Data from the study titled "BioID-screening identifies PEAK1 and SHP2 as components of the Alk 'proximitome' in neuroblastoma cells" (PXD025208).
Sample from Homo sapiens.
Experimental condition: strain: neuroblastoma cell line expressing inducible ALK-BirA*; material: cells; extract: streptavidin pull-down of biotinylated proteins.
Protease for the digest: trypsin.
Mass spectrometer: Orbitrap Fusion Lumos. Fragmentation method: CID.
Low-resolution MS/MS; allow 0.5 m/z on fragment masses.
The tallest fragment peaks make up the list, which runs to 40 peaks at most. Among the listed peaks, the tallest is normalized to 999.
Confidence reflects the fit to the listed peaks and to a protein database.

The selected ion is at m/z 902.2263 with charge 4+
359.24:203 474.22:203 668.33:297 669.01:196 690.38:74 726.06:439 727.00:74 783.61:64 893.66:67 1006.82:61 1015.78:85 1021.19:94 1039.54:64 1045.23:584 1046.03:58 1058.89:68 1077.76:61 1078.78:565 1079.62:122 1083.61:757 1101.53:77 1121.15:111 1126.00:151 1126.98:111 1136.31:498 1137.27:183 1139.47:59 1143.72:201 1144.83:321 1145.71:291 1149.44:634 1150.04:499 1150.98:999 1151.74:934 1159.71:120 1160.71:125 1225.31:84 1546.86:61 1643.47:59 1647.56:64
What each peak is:
| m/z | ion |
|---|---|
| 359.24 | y3 |
| 474.22 | y4 |
| 668.33 | y8++ |
| 726.06 | y9++ |
| 783.61 | y10++ |
| 1225.31 | y17++ |
| 1015.78 | y22+++ |
| 1058.89 | y23+++ |
| 690.38 | b3 |
| 1021.19 | b14++ |
| 1078.78 | b15++ |
| 1136.31 | b16++ |
| 1006.82 | b19+++ |
| 1045.23 | b20+++ |
| 1083.61 | b21+++ |
| 1121.15 | b22+++ |
| 1144.83 | b23+++ |
Candidates, best first: {"[+304.2071]-QEQLQLINNQLREEDDK[+304.2071]WQDDLAR": "99%"}
Modified residues: a TMTpro tag on the N-terminus and a TMTpro tag on K17; Chemical formula: C142[13C]14H251N41[15N]4O52; Monoisotopic mass: 3604.8731 Da; Precursor error: +0.8 ppm; Matched intensity: 46%; Cleavages seen: 12 of 23; Source protein: LIM and calponin homology domains-containing protein 1 (LIMCH1, Q9UPQ0); Residues: 347-370; Organism: Homo sapiens